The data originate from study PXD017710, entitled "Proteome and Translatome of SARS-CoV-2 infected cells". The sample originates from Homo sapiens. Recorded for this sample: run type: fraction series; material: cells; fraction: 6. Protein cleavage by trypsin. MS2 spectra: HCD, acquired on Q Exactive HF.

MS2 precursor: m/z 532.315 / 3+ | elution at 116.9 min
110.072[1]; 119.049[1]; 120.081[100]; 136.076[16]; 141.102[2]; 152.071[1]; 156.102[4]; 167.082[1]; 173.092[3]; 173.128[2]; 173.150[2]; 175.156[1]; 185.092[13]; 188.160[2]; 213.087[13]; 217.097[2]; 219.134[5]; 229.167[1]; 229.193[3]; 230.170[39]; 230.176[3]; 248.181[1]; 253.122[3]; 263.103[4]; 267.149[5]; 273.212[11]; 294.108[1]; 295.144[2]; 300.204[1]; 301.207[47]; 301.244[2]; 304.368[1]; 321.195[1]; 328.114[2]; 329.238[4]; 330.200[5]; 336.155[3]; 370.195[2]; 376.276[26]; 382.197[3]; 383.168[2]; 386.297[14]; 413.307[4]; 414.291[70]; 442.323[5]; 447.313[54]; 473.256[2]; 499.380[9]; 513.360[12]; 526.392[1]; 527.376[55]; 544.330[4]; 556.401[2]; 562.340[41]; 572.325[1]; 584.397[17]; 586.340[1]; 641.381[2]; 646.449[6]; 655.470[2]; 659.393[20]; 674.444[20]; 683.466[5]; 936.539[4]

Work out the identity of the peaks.
y1	376.276
y2	447.313
y3	562.340
y4	659.393
y4^2	330.200
b1	301.207
b2	414.291
b3	527.376
b4	674.444
b6	936.539
y3-H2O	544.330
y4-H2O	641.381
y4-H2O^2	321.195
a1	273.212
a2	386.297
a3	499.380
a4	646.449
internal-DP-CO	185.092
internal-DP	213.087
internal-FD	263.103
internal-FF-CO	267.149
internal-FF	295.144
internal-DPD	328.114
imm(F)	120.081
cleaved tag	230.170

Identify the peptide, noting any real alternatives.
[TMT6plex]-AIIFFDPDAK[TMT6plex]
Certainty: 0.99
Close rivals: none close

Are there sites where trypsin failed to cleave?
Missed cleavages: none.

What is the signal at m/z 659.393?
m/z 659.393: y4, the last 4 residues (PDAK), charge 1+.

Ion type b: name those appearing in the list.
b1, b2, b3, b4 and b6.